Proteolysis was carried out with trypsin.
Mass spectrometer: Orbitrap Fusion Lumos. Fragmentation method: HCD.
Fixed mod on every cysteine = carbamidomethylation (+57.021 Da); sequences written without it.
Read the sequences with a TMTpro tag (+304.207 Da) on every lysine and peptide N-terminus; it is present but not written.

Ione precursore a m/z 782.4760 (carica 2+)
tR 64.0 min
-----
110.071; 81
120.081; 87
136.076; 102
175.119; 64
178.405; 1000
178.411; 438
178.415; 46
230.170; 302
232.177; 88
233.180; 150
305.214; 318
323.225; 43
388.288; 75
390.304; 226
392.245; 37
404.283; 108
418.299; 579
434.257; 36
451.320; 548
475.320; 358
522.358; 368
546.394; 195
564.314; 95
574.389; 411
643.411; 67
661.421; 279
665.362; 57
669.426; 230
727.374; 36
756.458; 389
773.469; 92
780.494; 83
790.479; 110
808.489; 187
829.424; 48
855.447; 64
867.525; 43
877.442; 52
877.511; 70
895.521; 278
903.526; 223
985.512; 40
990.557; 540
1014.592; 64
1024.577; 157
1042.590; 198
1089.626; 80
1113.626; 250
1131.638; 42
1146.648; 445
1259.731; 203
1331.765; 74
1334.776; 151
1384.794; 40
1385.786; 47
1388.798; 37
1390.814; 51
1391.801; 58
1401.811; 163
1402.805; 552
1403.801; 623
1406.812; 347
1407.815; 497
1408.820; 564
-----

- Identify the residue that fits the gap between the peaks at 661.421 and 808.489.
  The separation is 147.068, consistent with phenylalanine (F) at residue mass 147.068.

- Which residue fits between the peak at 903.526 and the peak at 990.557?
  It works out to 87.031, which fits serine (S) (residue mass 87.032).

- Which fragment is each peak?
  451.320 y(1) +K | 522.358 y(2) +A | 669.426 y(3) +F | 756.458 y(4) +S | 903.526 y(5) +F | 990.557 y(6) +S | 1089.626 y(7) +V | 1146.648 y(8) +G | 418.299 b(1) +L | 475.320 b(2) +G | 574.389 b(3) +V | 661.421 b(4) +S | 808.489 b(5) +F | 895.521 b(6) +S | 1042.590 b(7) +F | 1113.626 b(8) +A | 643.411 b(4)-H2O | 790.479 b(5)-H2O | 877.511 b(6)-H2O | 1024.577 b(7)-H2O | 390.304 a(1) | 546.394 a(3) | 780.494 a(5) | 867.525 a(6) | 1014.592 a(7) | 773.469 precursor-H2O^2 | 120.081 Imm-F | 305.214 whole tag

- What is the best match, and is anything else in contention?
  {"LGVSFSFAK": "very high, 99%"}

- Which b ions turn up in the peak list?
  b1, b2, b3, b4, b5, b6, b7 and b8.

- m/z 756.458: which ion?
  The ion y(4) accounts for m/z 756.458: the last 4 residues (SFAK), charge 1+.